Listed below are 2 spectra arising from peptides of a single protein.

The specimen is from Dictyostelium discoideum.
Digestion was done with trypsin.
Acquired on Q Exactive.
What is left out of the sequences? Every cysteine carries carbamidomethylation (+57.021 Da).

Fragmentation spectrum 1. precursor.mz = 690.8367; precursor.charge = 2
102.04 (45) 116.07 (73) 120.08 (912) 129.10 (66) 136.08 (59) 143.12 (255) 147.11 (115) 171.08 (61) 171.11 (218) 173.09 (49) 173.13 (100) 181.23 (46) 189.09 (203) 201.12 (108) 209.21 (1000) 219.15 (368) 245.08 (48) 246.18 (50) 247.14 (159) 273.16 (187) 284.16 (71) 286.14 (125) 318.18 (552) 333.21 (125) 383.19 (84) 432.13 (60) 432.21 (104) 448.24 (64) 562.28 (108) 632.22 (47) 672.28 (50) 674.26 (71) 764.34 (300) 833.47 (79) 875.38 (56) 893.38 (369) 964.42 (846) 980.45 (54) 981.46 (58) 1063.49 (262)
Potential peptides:
* GIFVAESDNDSVK, 99%
Assigned peaks: F immonium at 120.08, y9 at 964.42, b3 at 318.18, y8 at 893.38, internal-FV-CO at 219.15, y7 at 764.34, y10 at 1063.49, a2 at 143.12, b2 at 171.11, internal-FV at 247.14, y3 at 333.21, y1 at 147.11, y5 at 562.28, y1-H2O at 129.10, y4 at 448.24, internal-SDND at 432.13, y8-H2O at 875.38, y2 at 246.18

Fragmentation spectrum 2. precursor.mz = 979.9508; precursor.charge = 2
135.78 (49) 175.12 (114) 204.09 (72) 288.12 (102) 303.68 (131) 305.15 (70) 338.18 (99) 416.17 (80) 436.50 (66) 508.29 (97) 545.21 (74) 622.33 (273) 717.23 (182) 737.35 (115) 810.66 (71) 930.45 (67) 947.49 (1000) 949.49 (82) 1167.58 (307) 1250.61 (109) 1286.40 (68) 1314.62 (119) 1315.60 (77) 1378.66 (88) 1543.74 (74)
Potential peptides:
* TGEQTQM(ox)GYPLDNAVYR, 99%
Assigned peaks: y8 at 947.49, y10 at 1167.58, y5 at 622.33, y11 at 1314.62, y6 at 737.35, y1 at 175.12, y11-CH4SO at 1250.61, b3 at 288.12, y2 at 338.18, y4 at 508.29, b4 at 416.17, y13 at 1543.74, y8-NH3 at 930.45

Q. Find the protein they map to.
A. Peptidase C45 hydrolase domain-containing protein (DDB_G0286197, Q54M57).

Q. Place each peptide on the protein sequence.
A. GIFVAESDNDSVK (278-290), TGEQTQMGYPLDNAVYR (374-390).

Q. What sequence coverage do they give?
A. 30 of its 518 residues (6%).